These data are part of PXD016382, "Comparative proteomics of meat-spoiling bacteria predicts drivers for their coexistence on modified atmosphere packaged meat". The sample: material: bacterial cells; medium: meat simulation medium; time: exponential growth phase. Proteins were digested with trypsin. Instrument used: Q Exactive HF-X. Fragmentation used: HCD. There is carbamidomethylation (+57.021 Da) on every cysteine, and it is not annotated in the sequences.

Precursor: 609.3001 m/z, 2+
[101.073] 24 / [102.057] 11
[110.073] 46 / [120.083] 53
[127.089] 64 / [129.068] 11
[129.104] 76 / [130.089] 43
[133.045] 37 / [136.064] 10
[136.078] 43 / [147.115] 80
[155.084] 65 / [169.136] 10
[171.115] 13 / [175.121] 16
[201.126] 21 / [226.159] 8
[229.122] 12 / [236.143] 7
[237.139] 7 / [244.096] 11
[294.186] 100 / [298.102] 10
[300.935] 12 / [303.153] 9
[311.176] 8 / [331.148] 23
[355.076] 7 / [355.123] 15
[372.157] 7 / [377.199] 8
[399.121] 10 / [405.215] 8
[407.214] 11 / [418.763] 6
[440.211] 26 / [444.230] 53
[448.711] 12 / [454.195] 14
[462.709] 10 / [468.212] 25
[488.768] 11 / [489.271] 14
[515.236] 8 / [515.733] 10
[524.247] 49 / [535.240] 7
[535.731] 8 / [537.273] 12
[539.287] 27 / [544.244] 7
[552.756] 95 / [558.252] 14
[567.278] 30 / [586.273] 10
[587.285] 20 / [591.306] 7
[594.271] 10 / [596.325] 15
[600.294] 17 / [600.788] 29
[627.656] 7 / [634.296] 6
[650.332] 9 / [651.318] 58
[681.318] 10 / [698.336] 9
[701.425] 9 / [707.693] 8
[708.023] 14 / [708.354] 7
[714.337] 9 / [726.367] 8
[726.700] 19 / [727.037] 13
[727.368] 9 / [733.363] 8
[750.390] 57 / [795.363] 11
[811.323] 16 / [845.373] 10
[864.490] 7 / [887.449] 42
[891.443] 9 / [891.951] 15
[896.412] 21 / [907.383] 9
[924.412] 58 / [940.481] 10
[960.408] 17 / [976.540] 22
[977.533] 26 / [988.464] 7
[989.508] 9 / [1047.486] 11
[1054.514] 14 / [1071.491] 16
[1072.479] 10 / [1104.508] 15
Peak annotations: Imm-E = 102.057, Imm-H = 110.073, Imm-F = 120.083, y(1)-H2O = 129.104, y(1)-NH3 = 130.089, Imm-C(cam) = 133.045, y(1) = 147.115, b(2) = 171.115, internal-HV = 237.139, internal-NE = 244.096, y(2) = 294.186, internal-CH = 298.102, a(3) = 303.153, b(3) = 331.148, internal-GCH = 355.123, y(3)-H2O = 405.215, a(4) = 440.211, y(7)^2 = 444.230, b(8)-NH3^2 = 454.195, b(8)^2 = 462.709, b(4) = 468.212, y(8)-H2O^2 = 515.236, y(8)-NH3^2 = 515.733, y(8)^2 = 524.247, y(4) = 537.273, a(5) = 539.287, y(9)-NH3^2 = 544.244, y(9)^2 = 552.756, b(5) = 567.278, prec-H2O^2 = 600.294, prec-NH3^2 = 600.788, y(5)-NH3 = 634.296, y(5) = 651.318, b(6) = 681.318, y(6)-NH3 = 733.363, y(6) = 750.390, b(7) = 795.363, y(7) = 887.449, a(8) = 896.412, b(8)-NH3 = 907.383, b(8) = 924.412, y(8) = 1047.486, b(9) = 1071.491, y(9) = 1104.508
Proposed peptides:
1. IGCHVNNEFK (0.99)
Formula: C52H80N16O16S | Calculated mass: 1216.5659 Da | Precursor error: +16.2 ppm | Intensity explained: 62% | Bond coverage: 9 of 9 | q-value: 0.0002 | Source protein: DNA ligase (ligA, A0A1D2LXL3)
Likely co-fragmented peptide: AGQDM[+15.9949]QYTMR [z=2] - b(2) = 129.068, y(1) = 175.121, b(4) = 372.157, y(3) = 407.214, y(5) = 698.336, y(6) = 845.373, y(7) = 960.408